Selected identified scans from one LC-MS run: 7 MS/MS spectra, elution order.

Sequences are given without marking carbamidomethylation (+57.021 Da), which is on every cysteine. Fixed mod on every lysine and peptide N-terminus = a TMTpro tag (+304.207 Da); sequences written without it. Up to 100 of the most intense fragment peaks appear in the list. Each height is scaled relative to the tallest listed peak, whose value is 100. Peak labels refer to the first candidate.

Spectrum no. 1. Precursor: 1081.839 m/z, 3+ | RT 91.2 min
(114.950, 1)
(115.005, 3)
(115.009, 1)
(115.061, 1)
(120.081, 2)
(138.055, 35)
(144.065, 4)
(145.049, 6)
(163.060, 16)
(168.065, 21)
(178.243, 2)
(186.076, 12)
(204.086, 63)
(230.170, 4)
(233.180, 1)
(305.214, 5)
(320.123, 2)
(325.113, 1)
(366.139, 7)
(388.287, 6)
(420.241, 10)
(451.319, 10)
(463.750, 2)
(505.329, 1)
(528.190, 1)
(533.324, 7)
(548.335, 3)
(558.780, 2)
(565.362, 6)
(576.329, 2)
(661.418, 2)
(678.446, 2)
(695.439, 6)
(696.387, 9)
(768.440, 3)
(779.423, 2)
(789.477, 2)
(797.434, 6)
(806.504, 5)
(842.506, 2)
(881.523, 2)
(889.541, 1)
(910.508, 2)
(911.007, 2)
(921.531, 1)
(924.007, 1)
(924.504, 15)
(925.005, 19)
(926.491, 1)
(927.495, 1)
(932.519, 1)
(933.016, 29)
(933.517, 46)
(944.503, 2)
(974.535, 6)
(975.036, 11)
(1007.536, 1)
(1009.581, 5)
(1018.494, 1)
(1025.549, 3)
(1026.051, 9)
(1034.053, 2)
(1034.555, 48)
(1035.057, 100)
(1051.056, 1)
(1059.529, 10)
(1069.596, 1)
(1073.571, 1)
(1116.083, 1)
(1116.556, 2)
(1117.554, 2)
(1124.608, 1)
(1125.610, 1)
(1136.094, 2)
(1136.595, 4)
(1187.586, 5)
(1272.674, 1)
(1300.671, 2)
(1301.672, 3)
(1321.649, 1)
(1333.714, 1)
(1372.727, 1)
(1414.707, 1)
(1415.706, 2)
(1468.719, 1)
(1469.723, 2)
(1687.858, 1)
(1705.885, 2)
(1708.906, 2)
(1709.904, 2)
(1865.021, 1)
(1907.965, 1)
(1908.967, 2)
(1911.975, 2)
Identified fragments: 451.319 -> y1 | 565.362 -> y2 | 678.446 -> y3 | 806.504 -> y5 | 921.531 -> y6 | 420.241 -> b1 | 533.324 -> b2 | 696.387 -> b3 | 797.434 -> b4 | 944.503 -> b5 | 1059.529 -> b6 | 1116.556 -> b7 | 1187.586 -> b8 | 1300.671 -> b9 | 1414.707 -> b10 | 548.335 -> y2-NH3 | 661.418 -> y3-NH3 | 789.477 -> y5-NH3 | 779.423 -> b4-H2O | 926.491 -> b5-H2O | 505.329 -> a2 | 1272.674 -> a9 | 138.055 -> HexNAc fragment oxonium | 144.065 -> HexNAc fragment oxonium | 168.065 -> HexNAc-2H2O oxonium | 186.076 -> HexNAc-H2O oxonium | 204.086 -> HexNAc oxonium | 366.139 -> HexHexNAc oxonium | 528.190 -> Hex2HexNAc oxonium | 933.016 -> Y0++ | 1034.555 -> Y1++ | 1136.094 -> Y2++ | 1865.021 -> Y0 | 320.123 -> int FDG | 120.081 -> Imm-F | 305.214 -> tag ion | 927.495 -> b5-H2O isotope | 933.517 -> Y0++ isotope | 1035.057 -> Y1++ isotope | 1117.554 -> b7 isotope | 1136.595 -> Y2++ isotope | 1301.672 -> b9 isotope
Possible sequences: {"DIYTFDGALN(HexNAc2Hex6)K": "90%"}
Bond coverage: 10 of 10 | Protein match: Leukocyte surface antigen CD47 (CD47, Q08722) | Taxon: Homo sapiens | Measured neutral mass: 3242.495 Da | Residues whose order the peaks leave open: none

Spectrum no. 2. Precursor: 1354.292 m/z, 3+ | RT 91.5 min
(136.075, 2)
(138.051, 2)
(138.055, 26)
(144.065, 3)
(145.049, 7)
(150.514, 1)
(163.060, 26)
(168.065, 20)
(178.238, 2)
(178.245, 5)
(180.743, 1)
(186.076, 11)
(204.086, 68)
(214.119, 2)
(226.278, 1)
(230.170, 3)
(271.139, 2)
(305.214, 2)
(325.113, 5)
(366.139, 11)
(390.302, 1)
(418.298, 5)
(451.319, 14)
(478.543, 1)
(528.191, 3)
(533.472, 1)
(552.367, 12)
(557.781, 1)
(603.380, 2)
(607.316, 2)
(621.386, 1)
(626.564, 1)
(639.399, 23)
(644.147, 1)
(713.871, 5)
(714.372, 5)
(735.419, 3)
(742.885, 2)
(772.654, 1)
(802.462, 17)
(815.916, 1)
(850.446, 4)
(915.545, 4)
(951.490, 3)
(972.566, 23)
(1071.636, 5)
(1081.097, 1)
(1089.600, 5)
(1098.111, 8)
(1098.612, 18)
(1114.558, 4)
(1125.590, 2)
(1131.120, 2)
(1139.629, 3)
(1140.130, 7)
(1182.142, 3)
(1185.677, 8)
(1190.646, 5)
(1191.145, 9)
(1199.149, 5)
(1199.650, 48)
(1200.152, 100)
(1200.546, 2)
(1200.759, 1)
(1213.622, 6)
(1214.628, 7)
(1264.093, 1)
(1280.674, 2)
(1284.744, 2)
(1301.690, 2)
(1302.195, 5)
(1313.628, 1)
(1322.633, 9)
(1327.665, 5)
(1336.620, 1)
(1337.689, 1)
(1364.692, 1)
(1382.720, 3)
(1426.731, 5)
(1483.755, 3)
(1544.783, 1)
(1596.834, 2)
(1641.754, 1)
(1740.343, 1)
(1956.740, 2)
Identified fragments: 451.319 -> y1 | 552.367 -> y2 | 639.399 -> y3 | 802.462 -> y4 | 915.545 -> y5 | 972.566 -> y6 | 1071.636 -> y7 | 1185.677 -> y8 | 1284.744 -> y9 | 418.298 -> b1 | 1280.674 -> b9 | 621.386 -> y3-H2O | 390.302 -> a1 | 138.055 -> HexNAc fragment oxonium | 144.065 -> HexNAc fragment oxonium | 168.065 -> HexNAc-2H2O oxonium | 186.076 -> HexNAc-H2O oxonium | 204.086 -> HexNAc oxonium | 366.139 -> HexHexNAc oxonium | 528.191 -> Hex2HexNAc oxonium | 1098.111 -> Y0++ | 1199.650 -> Y1++ | 214.119 -> int VN | 271.139 -> int NVG | 136.075 -> Imm-Y | 305.214 -> tag ion | 1098.612 -> Y0++ isotope | 1200.152 -> Y1++ isotope
Possible sequences: {"LN(HexNAc2Hex9)DTYVNVGLYSTK isolated at M+1": "90%"}
Bond coverage: 10 of 13 | Protein match: Nuclear envelope integral membrane protein 1 (NEMP1, O14524) | Taxon: Homo sapiens | Measured neutral mass: 4059.854 Da (M+1 peak) | Residues whose order the peaks leave open: N2-Y5

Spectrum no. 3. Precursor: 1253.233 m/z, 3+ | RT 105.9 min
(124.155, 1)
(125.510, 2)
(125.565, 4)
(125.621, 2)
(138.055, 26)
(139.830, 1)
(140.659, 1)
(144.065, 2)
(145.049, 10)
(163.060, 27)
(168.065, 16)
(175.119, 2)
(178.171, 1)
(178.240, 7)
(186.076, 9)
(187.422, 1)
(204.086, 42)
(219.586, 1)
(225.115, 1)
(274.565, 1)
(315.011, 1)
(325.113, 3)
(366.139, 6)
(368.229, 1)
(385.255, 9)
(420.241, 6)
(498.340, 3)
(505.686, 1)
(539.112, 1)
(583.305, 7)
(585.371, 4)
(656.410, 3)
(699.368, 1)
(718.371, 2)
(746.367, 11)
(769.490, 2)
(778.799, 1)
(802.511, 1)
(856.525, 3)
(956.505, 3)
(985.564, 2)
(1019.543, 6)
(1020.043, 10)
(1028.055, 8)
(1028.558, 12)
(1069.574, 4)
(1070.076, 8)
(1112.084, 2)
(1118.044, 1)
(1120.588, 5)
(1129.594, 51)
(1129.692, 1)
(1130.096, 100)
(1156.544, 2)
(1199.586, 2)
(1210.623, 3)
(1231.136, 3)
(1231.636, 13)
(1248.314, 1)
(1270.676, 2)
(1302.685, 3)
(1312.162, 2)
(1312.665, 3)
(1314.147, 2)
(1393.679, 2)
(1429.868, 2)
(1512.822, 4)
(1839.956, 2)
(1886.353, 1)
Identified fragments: 175.119 -> y1 | 385.255 -> y3 | 498.340 -> y4 | 585.371 -> y5 | 656.410 -> y6 | 769.490 -> y7 | 856.525 -> y8 | 985.564 -> y9 | 420.241 -> b1 | 583.305 -> b2 | 746.367 -> b3 | 956.505 -> b5 | 1199.586 -> b7 | 368.229 -> y3-NH3 | 718.371 -> a3 | 138.055 -> HexNAc fragment oxonium | 144.065 -> HexNAc fragment oxonium | 168.065 -> HexNAc-2H2O oxonium | 186.076 -> HexNAc-H2O oxonium | 204.086 -> HexNAc oxonium | 366.139 -> HexHexNAc oxonium | 1028.055 -> Y0++ | 1129.594 -> Y1++ | 1231.136 -> Y2++ | 1312.162 -> Y3++ | 1028.558 -> Y0++ isotope | 1130.096 -> Y1++ isotope | 1312.665 -> Y3++ isotope
Possible sequences: {"DYYPIN(HexNAc2Hex8)ESLASLPLR": "90%"}
Bond coverage: 12 of 14 | Protein match: Putative lipid scramblase CLPTM1 (CLPTM1, O96005) | Taxon: Homo sapiens | Measured neutral mass: 3756.677 Da | Residues whose order the peaks leave open: P4-I5, P13-L14

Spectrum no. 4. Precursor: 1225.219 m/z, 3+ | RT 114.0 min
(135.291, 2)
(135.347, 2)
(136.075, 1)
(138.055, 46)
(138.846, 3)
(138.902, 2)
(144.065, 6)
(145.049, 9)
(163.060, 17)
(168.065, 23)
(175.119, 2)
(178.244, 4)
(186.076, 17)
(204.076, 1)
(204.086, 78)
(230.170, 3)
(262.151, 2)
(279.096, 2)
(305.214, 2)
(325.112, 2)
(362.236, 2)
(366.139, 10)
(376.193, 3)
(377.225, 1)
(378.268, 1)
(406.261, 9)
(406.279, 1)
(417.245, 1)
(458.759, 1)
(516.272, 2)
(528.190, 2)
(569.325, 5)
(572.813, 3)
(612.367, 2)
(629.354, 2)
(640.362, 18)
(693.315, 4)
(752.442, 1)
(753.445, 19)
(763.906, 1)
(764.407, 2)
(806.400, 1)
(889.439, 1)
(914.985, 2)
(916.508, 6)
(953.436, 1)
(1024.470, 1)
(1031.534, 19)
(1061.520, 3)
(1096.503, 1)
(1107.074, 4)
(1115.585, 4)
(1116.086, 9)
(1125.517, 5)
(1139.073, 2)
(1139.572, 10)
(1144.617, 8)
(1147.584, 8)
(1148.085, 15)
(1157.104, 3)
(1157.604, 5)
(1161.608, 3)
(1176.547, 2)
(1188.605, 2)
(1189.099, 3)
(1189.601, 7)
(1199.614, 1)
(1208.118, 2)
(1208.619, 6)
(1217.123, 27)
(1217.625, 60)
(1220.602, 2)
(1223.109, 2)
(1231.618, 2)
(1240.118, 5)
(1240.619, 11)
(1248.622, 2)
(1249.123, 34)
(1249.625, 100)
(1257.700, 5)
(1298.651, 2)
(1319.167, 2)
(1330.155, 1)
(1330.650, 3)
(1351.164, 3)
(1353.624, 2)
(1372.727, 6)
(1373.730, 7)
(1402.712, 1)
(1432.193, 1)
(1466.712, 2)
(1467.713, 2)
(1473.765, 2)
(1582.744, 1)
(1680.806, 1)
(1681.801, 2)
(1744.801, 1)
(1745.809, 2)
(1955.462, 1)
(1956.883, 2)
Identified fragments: 175.119 -> y1 | 262.151 -> y2 | 376.193 -> y3 | 406.261 -> b1 | 569.325 -> b2 | 640.362 -> b3 | 753.445 -> b4 | 916.508 -> b5 | 1031.534 -> b6 | 1144.617 -> b7 | 1257.700 -> b8 | 1372.727 -> b9 | 1473.765 -> b10 | 378.268 -> a1 | 612.367 -> a3 | 138.055 -> HexNAc fragment oxonium | 144.065 -> HexNAc fragment oxonium | 168.065 -> HexNAc-2H2O oxonium | 186.076 -> HexNAc-H2O oxonium | 204.086 -> HexNAc oxonium | 366.139 -> HexHexNAc oxonium | 528.190 -> Hex2HexNAc oxonium | 1147.584 -> Y0++ | 1249.123 -> Y1++ | 279.096 -> int YD | 136.075 -> Imm-Y | 305.214 -> tag ion | 1148.085 -> Y0++ isotope | 1249.625 -> Y1++ isotope | 1373.730 -> b9 isotope
Possible sequences: {"TYAIYDLLDTAM(ox)IN(HexNAc2Hex6)NSR isolated at M+1": "90%"}
Bond coverage: 13 of 16 | Protein match: GPI-anchor transamidase component PIGT (PIGT, Q969N2) | Taxon: Homo sapiens | Measured neutral mass: 3672.635 Da (M+1 peak) | Residues whose order the peaks leave open: A11-N14

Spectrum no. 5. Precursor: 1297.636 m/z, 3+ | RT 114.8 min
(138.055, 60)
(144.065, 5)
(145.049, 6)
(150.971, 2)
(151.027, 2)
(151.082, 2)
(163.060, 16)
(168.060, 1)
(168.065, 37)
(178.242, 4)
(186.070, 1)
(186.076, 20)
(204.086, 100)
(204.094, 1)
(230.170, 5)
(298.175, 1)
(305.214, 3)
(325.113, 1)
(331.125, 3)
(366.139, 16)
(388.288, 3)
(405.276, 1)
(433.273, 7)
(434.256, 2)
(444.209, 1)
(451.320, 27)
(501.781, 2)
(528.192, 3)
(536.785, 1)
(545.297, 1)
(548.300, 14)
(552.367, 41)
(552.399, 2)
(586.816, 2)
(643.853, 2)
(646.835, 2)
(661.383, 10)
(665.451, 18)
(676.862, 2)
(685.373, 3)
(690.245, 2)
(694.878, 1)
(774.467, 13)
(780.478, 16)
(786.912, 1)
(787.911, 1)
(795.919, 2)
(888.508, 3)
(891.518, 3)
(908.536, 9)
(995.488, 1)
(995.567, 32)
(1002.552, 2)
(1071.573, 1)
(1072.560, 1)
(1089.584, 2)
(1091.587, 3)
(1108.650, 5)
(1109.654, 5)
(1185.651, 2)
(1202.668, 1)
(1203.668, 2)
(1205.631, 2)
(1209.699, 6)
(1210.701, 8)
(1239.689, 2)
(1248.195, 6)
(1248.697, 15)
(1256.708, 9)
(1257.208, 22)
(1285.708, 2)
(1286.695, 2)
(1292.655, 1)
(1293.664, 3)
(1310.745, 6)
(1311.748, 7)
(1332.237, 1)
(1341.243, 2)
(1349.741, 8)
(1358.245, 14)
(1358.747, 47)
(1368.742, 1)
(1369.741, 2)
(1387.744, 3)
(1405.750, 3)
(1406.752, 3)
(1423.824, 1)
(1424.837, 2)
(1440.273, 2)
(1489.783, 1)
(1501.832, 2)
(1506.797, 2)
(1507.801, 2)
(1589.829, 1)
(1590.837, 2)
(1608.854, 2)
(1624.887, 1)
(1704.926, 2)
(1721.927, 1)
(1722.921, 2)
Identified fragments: 451.320 -> y1 | 552.367 -> y2 | 665.451 -> y3 | 780.478 -> y4 | 908.536 -> y5 | 995.567 -> y6 | 1108.650 -> y7 | 1209.699 -> y8 | 1310.745 -> y9 | 1423.824 -> y10 | 433.273 -> b1 | 548.300 -> b2 | 661.383 -> b3 | 774.467 -> b4 | 888.508 -> b5 | 1002.552 -> b6 | 1089.584 -> b7 | 1202.668 -> b8 | 891.518 -> y5-NH3 | 1721.927 -> y13-NH3 | 1071.573 -> b7-H2O | 1072.560 -> b7-NH3 | 1185.651 -> b8-NH3 | 1285.708 -> b9-H2O | 1286.695 -> b9-NH3 | 1387.744 -> b10-NH3 | 405.276 -> a1 | 138.055 -> HexNAc fragment oxonium | 144.065 -> HexNAc fragment oxonium | 168.065 -> HexNAc-2H2O oxonium | 186.076 -> HexNAc-H2O oxonium | 204.086 -> HexNAc oxonium | 366.139 -> HexHexNAc oxonium | 528.192 -> Hex2HexNAc oxonium | 1256.708 -> Y0++ | 1358.245 -> Y1++ | 331.125 -> int SQD | 444.209 -> int LSQD | 305.214 -> tag ion | 1109.654 -> y7 isotope | 1203.668 -> b8 isotope | 1210.701 -> y8 isotope | 1257.208 -> Y0++ isotope | 1311.748 -> y9 isotope | 1424.837 -> y10 isotope | 1722.921 -> y13-NH3 isotope
Possible sequences: {"QDILN(HexNAc2Hex6)NSLTTLSQDITK": "90%"}
Bond coverage: 16 of 16 | Protein match: Inhibitor of nuclear factor kappa-B kinase-interacting protein (IKBIP, Q70UQ0) | Taxon: Homo sapiens | Measured neutral mass: 3889.886 Da | Residues whose order the peaks leave open: none

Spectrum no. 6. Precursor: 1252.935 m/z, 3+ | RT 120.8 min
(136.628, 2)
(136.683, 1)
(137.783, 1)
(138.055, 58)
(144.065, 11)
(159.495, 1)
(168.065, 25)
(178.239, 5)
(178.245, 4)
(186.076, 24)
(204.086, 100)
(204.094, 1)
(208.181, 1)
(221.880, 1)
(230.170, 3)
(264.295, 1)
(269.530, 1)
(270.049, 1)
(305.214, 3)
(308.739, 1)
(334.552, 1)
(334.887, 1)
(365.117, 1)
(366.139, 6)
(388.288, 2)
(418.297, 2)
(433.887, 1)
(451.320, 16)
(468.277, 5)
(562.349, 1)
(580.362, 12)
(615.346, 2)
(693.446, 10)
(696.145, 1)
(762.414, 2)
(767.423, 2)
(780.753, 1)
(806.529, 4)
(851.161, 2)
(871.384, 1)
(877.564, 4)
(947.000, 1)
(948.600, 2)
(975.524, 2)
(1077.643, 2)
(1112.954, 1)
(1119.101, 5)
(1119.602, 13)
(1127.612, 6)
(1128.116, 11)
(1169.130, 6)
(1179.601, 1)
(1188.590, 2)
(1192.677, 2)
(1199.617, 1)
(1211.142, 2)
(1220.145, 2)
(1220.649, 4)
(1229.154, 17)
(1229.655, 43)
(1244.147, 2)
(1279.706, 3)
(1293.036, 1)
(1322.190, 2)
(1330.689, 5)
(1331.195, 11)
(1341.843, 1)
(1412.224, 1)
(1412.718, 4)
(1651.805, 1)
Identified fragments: 451.320 -> y1 | 580.362 -> y2 | 693.446 -> y3 | 806.529 -> y4 | 877.564 -> y5 | 948.600 -> y6 | 1077.643 -> y7 | 1192.677 -> y8 | 1279.706 -> y9 | 468.277 -> b1 | 615.346 -> b2 | 762.414 -> b3 | 975.524 -> b5 | 562.349 -> y2-H2O | 138.055 -> HexNAc fragment oxonium | 144.065 -> HexNAc fragment oxonium | 168.065 -> HexNAc-2H2O oxonium | 186.076 -> HexNAc-H2O oxonium | 204.086 -> HexNAc oxonium | 366.139 -> HexHexNAc oxonium | 1127.612 -> Y0++ | 1229.154 -> Y1++ | 1330.689 -> Y2++ | 305.214 -> tag ion | 1128.116 -> Y0++ isotope | 1229.655 -> Y1++ isotope | 1331.195 -> Y2++ isotope
Possible sequences: {"YFFN(HexNAc5Hex3)VSDEAALLEK isolated at M+1": "90%"}
Bond coverage: 12 of 13 | Protein match: Integrin alpha-2 (ITGA2, P17301) | Taxon: Homo sapiens | Measured neutral mass: 3755.783 Da (M+1 peak) | Residues whose order the peaks leave open: N4-V5

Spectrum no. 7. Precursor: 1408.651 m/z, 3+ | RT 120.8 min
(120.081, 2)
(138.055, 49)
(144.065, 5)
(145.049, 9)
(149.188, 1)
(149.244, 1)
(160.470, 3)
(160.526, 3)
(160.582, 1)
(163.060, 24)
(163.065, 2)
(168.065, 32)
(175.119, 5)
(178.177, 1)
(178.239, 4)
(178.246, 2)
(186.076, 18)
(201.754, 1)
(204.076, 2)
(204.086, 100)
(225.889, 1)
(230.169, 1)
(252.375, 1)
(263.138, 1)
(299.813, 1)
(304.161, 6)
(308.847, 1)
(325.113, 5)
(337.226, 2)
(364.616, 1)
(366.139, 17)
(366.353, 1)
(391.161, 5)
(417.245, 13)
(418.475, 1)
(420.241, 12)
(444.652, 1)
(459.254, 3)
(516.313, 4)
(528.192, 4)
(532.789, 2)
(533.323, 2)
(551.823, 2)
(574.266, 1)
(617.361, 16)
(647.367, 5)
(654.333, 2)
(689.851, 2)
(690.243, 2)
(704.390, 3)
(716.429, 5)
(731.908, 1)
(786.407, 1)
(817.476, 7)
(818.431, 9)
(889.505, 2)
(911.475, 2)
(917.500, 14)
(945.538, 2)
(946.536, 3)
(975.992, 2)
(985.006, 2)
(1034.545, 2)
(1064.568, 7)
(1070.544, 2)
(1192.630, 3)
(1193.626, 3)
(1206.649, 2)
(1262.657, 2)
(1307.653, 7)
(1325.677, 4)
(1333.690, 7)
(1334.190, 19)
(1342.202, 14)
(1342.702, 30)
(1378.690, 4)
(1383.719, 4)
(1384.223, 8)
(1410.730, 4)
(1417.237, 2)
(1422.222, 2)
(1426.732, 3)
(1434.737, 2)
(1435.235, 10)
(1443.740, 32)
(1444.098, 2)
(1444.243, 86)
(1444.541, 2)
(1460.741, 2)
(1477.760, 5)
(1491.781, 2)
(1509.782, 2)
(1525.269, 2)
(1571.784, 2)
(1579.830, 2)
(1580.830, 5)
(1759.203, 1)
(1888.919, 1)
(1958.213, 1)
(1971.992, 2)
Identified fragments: 175.119 -> y1 | 304.161 -> y2 | 417.245 -> y3 | 516.313 -> y4 | 617.361 -> y5 | 716.429 -> y6 | 817.476 -> y7 | 945.538 -> y8 | 1206.649 -> y10 | 1491.781 -> y13 | 420.241 -> b1 | 533.323 -> b2 | 647.367 -> b3 | 704.390 -> b4 | 818.431 -> b5 | 917.500 -> b6 | 1064.568 -> b7 | 1192.630 -> b8 | 1307.653 -> b9 | 1378.690 -> b10 | 1477.760 -> b11 | 1460.741 -> b11-NH3 | 889.505 -> a6 | 138.055 -> HexNAc fragment oxonium | 144.065 -> HexNAc fragment oxonium | 168.065 -> HexNAc-2H2O oxonium | 186.076 -> HexNAc-H2O oxonium | 204.086 -> HexNAc oxonium | 366.139 -> HexHexNAc oxonium | 528.192 -> Hex2HexNAc oxonium | 1342.202 -> Y0++ | 1443.740 -> Y1++ | 391.161 -> int FQD | 120.081 -> Imm-F | 946.536 -> y8 isotope | 1193.626 -> b8 isotope | 1342.702 -> Y0++ isotope | 1444.243 -> Y1++ isotope
Possible sequences: {"DLNGNVFQDAVFN(HexNAc2Hex7)QTVTVIER": "90%"}
Bond coverage: 19 of 20 | Protein match: Translocon-associated protein subunit alpha (SSR1, P43307) | Taxon: Homo sapiens | Measured neutral mass: 4222.931 Da | Residues whose order the peaks leave open: F12-N13

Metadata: The sample was taken from Homo sapiens. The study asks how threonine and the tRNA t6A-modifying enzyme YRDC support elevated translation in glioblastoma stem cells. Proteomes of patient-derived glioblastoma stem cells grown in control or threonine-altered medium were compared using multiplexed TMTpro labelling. Sample conditions: strain: GSC456; material: glioblastoma stem cells; health: glioblastoma; fraction: 04. The proteins had been digested by trypsin. Mass spectrometer Orbitrap Fusion Lumos, fragmentation HCD.